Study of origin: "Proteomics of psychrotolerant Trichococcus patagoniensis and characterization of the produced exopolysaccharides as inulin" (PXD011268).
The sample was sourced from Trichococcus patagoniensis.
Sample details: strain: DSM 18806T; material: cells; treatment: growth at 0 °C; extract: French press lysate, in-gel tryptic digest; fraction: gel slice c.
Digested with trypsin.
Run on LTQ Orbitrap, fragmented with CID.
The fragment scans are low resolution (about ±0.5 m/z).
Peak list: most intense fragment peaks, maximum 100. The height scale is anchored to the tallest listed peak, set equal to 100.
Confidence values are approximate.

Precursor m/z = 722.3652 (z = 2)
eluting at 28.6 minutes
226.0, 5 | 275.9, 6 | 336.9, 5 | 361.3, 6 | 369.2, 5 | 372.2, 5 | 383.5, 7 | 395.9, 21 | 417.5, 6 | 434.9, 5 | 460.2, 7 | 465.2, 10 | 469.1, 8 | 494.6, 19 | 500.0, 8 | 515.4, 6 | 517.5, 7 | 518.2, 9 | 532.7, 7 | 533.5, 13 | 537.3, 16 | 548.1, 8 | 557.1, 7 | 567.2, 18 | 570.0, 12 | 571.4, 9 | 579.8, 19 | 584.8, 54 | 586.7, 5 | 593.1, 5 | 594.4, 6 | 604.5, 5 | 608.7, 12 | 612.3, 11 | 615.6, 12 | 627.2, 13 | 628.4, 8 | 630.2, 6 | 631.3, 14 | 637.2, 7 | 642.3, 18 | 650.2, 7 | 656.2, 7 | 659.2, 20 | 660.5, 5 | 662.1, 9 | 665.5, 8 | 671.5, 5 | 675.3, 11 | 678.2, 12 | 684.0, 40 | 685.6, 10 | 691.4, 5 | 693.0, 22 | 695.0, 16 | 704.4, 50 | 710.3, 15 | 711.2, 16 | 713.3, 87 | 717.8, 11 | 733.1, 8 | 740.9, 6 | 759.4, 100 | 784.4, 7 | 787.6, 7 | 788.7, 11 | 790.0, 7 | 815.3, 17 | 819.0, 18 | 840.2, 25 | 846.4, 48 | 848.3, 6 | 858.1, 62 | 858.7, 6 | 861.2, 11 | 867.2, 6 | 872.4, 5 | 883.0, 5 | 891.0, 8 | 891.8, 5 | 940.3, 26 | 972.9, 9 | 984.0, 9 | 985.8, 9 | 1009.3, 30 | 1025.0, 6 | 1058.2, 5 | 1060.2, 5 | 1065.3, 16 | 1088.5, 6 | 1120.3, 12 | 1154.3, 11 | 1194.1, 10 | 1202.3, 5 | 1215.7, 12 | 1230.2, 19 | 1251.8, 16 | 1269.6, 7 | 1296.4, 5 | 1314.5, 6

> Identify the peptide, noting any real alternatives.
LGTYYLESGVGER
Est. probability: 99%

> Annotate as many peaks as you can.
713.3 -> p-H2O(2+), 846.4 -> y8, 1009.3 -> y9, 840.2 -> b7, 711.2 -> b6, 1065.3 -> b10-H2O, 570.0 -> a5, 733.1 -> y7, 460.2 -> y4, 1269.6 -> b12, 637.2 -> y11(2+), 434.9 -> b4, 586.7 -> y10(2+)

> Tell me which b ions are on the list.
b4, b6, b7 and b12.

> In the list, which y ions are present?
y4, y7, y8, y9, y10 and y11.

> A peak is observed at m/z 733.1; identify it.
m/z 733.1 is assigned as y7, that is, the last 7 residues (ESGVGER), charge 1+.

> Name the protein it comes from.
2-dehydro-3-deoxygluconokinase (C8U37_10588, A0A2T5IN48), residues 86 to 98.